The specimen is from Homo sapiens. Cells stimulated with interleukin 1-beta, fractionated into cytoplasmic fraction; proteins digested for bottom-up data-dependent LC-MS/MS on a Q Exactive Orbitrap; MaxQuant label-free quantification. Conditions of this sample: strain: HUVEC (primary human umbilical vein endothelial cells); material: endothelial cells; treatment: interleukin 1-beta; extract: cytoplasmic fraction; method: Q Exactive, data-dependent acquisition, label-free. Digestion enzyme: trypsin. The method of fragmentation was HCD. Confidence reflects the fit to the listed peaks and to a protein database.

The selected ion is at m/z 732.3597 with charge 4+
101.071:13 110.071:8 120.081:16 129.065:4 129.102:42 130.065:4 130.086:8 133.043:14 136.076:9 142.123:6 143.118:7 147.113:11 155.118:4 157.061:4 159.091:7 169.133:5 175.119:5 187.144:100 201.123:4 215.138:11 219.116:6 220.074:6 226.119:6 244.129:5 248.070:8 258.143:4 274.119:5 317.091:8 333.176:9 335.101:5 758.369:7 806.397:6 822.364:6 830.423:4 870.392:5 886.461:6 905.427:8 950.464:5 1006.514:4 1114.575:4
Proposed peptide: TIC[Carbamidomethyl]SSVDKLDKVSWEEVKNEM[Oxidation]VGEK (prob. 60%)
Measured neutral mass: 2925.410 Da
Identified fragments:
129.102,y1-18
130.086,y1-17
133.043,imm C(cam)
147.113,y1
159.091,imm W
187.144,a2
215.138,b2
220.074,internal-C[Carbamidomethyl]S-28
244.129,internal-DK
248.070,internal-C[Carbamidomethyl]S
258.143,y2-18
274.119,internal-IC[Carbamidomethyl]
317.091,internal-C[Carbamidomethyl]SS-18
333.176,y3
335.101,internal-C[Carbamidomethyl]SS
758.369,y7-64
822.364,y7
886.461,y8-64
950.464,y8
1114.575,y10-64